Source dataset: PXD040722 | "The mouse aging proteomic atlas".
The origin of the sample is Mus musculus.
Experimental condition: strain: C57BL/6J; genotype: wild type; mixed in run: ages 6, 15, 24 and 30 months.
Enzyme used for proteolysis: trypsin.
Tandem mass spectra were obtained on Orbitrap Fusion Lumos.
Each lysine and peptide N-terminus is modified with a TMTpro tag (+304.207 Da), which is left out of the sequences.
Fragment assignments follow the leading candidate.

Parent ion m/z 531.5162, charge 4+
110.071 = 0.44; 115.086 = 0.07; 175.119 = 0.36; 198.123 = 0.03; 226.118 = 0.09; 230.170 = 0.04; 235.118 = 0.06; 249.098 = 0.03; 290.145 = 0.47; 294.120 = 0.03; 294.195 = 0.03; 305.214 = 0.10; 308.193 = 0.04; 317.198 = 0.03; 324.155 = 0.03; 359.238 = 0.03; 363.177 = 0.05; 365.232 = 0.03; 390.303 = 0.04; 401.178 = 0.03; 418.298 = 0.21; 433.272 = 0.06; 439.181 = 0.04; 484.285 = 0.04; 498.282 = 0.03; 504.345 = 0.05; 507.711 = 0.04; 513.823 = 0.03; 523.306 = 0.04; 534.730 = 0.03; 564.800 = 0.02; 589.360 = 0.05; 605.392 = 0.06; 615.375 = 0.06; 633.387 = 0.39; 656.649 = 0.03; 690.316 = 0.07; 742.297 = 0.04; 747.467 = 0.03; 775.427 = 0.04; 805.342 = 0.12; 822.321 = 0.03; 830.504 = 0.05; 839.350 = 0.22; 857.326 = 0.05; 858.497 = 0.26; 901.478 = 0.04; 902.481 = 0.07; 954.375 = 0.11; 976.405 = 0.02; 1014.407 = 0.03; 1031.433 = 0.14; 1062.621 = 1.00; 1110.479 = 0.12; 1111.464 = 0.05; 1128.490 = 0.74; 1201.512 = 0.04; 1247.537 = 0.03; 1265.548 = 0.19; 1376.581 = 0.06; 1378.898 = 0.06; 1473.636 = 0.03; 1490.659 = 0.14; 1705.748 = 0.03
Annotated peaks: 175.119 = y1 +R, 290.145 = y2 +D, 690.316 = y5 +RED, 805.342 = y6 +D, 1031.433 = y8 +PE, 1128.490 = y9 +P, 1265.548 = y10 +H, 1490.659 = y12 +PQ, 1705.748 = y14 +NT, 418.298 = b1 +L, 633.387 = b3 +NT, 858.497 = b5 +PQ, 498.282 = b6++ +H, 1014.407 = y8-NH3, 507.711 = y8-NH3++, 1110.479 = y9-H2O, 1111.464 = y9-NH3, 1247.537 = y10-H2O, 1376.581 = y11-NH3, 1473.636 = y12-NH3, 615.375 = b3-H2O, 390.303 = a1, 504.345 = a2, 605.392 = a3, 830.504 = a5, 198.123 = int PQ-CO, 226.118 = int PQ, 235.118 = int HP, 324.155 = int PPE, 363.177 = int PQH, 401.178 = int EDR, 439.181 = int PPED, 742.297 = int PEDRED, 110.071 = imm. H, 305.214 = cleaved tag
Candidate: LNTPQHPPEDREDDR
Probability: 0.99
PTMs: only the fixed ones | Formula: C82[13C]7H140N26[15N]2O32 | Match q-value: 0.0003 | Source protein: Junctophilin-1 (Jph1, Q9ET80) | Location: 556-570 | Organism: Mus musculus